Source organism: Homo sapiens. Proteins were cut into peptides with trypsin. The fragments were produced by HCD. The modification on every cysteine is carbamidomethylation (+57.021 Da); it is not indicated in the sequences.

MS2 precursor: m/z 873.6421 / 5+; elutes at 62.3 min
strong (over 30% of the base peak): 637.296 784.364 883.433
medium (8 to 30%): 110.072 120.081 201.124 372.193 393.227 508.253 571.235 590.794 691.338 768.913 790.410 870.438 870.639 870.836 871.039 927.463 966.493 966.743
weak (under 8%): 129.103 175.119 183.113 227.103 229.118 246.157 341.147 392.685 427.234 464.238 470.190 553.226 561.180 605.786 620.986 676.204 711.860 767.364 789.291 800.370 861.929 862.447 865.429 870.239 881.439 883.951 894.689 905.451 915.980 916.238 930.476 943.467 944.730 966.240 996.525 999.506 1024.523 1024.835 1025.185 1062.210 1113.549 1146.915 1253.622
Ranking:
* (pyro)-QFLMSDKPLHLEASLDKEIYYHGEPISVNVHVTNNTNK	fairly confident
PTMs: cyclisation to pyroglutamate on the N-terminus
Formula: C195H299N51O61S
Theoretical neutral mass: 4363.1583 Da
Backbone bonds with an ion: 11 of 37
Protein's organism: Homo sapiens
Measured neutral mass: 4363.174 Da
Identified fragments:
870.639	precursor-NH3(5+) M+2
691.338	y6
372.193	b3
870.438	precursor-NH3(5+) M+1
110.072	immonium H
120.081	immonium F
927.463	y8
768.913	y14(2+)
790.410	y7
590.794	b10(2+)
870.836	precursor-NH3(5+) M+3
464.238	y8(2+)
129.103	y1-H2O
943.467	b24(3+)
1113.549	b29(3+)
870.239	precursor-NH3(5+)
711.860	b12(2+)
861.929	y16(2+)
930.476	y17(2+)
1062.210	y28(3+)
1024.523	y27(3+)
881.439	b22(3+)